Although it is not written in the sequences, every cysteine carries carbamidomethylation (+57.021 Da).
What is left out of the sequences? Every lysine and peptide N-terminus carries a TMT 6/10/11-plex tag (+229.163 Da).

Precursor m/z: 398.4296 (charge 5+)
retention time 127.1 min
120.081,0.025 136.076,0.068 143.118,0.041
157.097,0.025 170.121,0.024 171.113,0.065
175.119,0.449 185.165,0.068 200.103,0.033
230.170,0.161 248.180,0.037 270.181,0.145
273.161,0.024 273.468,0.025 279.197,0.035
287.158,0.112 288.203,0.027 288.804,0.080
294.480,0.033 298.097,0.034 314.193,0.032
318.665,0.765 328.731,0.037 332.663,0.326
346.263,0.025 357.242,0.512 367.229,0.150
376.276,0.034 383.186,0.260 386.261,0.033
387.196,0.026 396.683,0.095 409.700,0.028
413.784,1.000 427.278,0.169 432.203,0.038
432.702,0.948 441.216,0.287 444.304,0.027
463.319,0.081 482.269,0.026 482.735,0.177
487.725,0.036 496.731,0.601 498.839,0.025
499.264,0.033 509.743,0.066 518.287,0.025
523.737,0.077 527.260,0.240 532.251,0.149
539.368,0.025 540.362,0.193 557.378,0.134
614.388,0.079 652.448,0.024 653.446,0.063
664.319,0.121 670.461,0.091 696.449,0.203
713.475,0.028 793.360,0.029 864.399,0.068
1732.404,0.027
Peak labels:
* 175.12 = y1 +R
* 444.30 = y3 +LR
* 279.20 = y4²⁺ +L
* 328.73 = y5²⁺ +V
* 713.48 = y6 +G
* 357.24 = y6²⁺
* 413.78 = y7²⁺ +L
* 463.32 = y8²⁺ +V
* 498.84 = y9²⁺ +A
* 367.23 = b1 +H
* 527.26 = b2 +C
* 664.32 = b3 +H
* 332.66 = b3²⁺
* 793.36 = b4 +E
* 864.40 = b5 +A
* 432.70 = b5²⁺
* 288.80 = b5³⁺
* 496.73 = b6²⁺ +Q
* 532.25 = b7²⁺ +A
* 314.19 = y2-NH3
* 427.28 = y3-NH3
* 540.36 = y4-NH3
* 696.45 = y6-NH3
* 487.73 = b6-H2O²⁺
* 523.74 = b7-NH3²⁺
* 499.26 = a2
* 143.12 = internal AV-CO
* 157.10 = internal GV
* 171.11 = internal AV
* 200.10 = internal AQ
* 270.18 = internal VLG
* 298.10 = internal CH
* 230.17 = whole tag
Candidate: HCHEAQAVLGVLLRR
Probability correct: 0.99
Mods: only the fixed ones | Elemental formula: C83[13C]4H147N28[15N]O22S | Calculated monoisotopic mass: 1987.1101 Da | Intensity explained: 69% | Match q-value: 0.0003 | Species: Homo sapiens | Measured neutral mass: 1987.112 Da

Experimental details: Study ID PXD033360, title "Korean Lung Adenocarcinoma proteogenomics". The sample analysed here came from Homo sapiens. Sample details: material: lung tissue; clinical group: never-smoker lung adenocarcinoma without EGFR or ALK alteration; extract: tryptic peptides, high-pH reversed-phase fraction, global proteome; fraction: 14. Digestion protease: trypsin. Acquisition: HCD on Q Exactive.